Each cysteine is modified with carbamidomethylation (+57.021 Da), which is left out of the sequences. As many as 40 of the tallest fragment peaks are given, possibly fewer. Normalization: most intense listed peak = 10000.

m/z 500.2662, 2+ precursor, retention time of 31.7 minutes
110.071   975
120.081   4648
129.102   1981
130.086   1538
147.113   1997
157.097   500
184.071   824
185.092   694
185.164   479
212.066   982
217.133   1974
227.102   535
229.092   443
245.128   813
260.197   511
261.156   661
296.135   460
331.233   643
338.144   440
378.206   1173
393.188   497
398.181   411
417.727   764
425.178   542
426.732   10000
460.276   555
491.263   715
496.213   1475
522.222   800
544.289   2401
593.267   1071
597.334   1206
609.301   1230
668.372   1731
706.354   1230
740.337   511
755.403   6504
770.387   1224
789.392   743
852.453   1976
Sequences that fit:
1) FPSAHEALK (99%)
Mods: none | Elemental formula: C46H70N12O13 | Precursor error: -0.7 ppm | Intensity explained: 77% | Backbone bonds with an ion: 8 of 8 | Protein match: Proline and serine-rich protein 2 (PROSER2, Q86WR7) | Protein positions: 345-353 | Organism: Homo sapiens
Ions assigned: 110.071: immonium H, 120.081: immonium F, 129.102: y_1-H2O, 130.086: y_1-NH3, 147.113: y_1, 157.097: internal PS-CO, 185.092: internal PS, 217.133: a_2, 245.128: b_2, 260.197: y_2, 296.135: internal SAH, 331.233: y_3, 338.144: internal AHE, 378.206: y_7^2, 393.188: internal PSAH, 417.727: y_8-H2O^2, 425.178: internal SAHE, 426.732: y_8^2, 460.276: y_4, 491.263: precursor-H2O^2, 593.267: internal PSAHEA, 597.334: y_5, 668.372: y_6, 740.337: b_7, 755.403: y_7, 852.453: y_8

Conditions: Source organism: Homo sapiens. Fragmented using HCD.